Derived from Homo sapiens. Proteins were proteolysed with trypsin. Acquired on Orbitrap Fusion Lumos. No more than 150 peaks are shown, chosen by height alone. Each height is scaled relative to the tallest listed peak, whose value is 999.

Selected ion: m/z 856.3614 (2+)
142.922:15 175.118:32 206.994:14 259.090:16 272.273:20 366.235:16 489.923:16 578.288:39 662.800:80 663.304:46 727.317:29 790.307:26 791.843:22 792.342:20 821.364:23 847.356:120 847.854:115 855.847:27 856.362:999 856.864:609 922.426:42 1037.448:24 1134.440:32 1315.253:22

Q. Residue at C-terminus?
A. R, arginine.

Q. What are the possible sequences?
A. EEEMRDTNESTNTR
Confidence: 99%

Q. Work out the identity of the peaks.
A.
mz,ion
175.118,y1 +R
578.288,y5
821.364,y7 +NE
922.426,y8 +T
1037.448,y9 +D
662.800,y11²⁺ +MR
727.317,y12²⁺ +E
791.843,y13²⁺ +E
259.090,b2 +EE
790.307,b6
1134.440,b9 +TNE
847.356,precursor-H2O²⁺
856.362,precursor²⁺
663.304,y11²⁺+i
792.342,y13²⁺+i
847.854,precursor-H2O²⁺+i
856.864,precursor²⁺+i

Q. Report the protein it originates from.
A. Transmembrane emp24 domain-containing protein 10 (TMED10, P49755), residues 172 to 185.

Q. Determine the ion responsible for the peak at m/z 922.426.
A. m/z 922.426, ion y8, the last 8 residues (TNESTNTR), charge 1+.